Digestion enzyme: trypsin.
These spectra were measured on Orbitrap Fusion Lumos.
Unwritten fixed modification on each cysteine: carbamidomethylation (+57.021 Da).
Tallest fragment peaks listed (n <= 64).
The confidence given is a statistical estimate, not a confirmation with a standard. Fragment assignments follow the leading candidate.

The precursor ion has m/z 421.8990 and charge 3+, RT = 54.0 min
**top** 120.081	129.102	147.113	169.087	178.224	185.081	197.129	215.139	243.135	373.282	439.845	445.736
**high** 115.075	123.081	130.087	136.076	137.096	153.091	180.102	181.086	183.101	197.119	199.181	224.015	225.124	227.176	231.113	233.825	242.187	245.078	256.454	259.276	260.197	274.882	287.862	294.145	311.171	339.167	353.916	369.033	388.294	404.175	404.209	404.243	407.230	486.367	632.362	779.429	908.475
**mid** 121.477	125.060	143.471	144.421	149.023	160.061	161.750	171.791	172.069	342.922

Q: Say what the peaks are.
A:
  147.113 y1
  388.294 y3
  632.362 y5
  779.429 y6
  908.475 y7
  243.135 b2
  129.102 y1-H2O
  130.087 y1-NH3
  445.736 y7-H2O^2
  225.124 b2-H2O
  215.139 a2
  120.081 immonium F

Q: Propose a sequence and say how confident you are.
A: ELIEFDELKK
Match confidence: confident

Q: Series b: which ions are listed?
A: b2.

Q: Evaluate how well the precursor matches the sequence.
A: With a calculated m/z of 421.8992, the error comes to -0.5 ppm.

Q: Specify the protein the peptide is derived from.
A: Uncharacterized protein (PBANKA_0920400, A0A509AM21), residues 1670 to 1679.